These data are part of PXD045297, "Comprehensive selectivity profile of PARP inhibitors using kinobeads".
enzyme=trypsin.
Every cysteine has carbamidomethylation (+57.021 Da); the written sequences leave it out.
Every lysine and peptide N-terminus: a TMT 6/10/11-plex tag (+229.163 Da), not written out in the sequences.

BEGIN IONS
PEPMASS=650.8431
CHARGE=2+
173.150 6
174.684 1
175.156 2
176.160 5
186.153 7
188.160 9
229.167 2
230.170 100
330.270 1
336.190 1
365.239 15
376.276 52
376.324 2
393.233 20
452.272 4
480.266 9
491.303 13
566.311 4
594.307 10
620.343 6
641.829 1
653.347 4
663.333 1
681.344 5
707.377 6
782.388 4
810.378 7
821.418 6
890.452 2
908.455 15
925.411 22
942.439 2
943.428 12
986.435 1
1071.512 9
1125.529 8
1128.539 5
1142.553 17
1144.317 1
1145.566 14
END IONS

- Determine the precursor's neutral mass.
  (m/z − 1.00728) × 2 = 1299.672 Da.

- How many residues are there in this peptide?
  The peptide is 7 residues long.

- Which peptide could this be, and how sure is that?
  YSNSEDK
Certainty: 99%
Lower-ranked matches: none close

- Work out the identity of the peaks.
  y1 +K	376.276
y2 +D	491.303
y3 +E	620.343
y4 +S	707.377
y5 +N	821.418
y6 +S	908.455
b1 +Y	393.233
b2 +S	480.266
b3 +N	594.307
b4 +S	681.344
b5 +E	810.378
b6 +D	925.411
y6-H2O	890.452
b4-H2O	663.333
a1	365.239
a2	452.272
a3	566.311
a4	653.347
a5	782.388
prec-H2O^2	641.829
intact tag	230.170

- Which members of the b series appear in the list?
  b1, b2, b3, b4, b5 and b6.

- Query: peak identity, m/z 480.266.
  At m/z 480.266 the ion is b2, which denotes the first 2 residues (YS), charge 1+.

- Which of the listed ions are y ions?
  y1, y2, y3, y4, y5 and y6.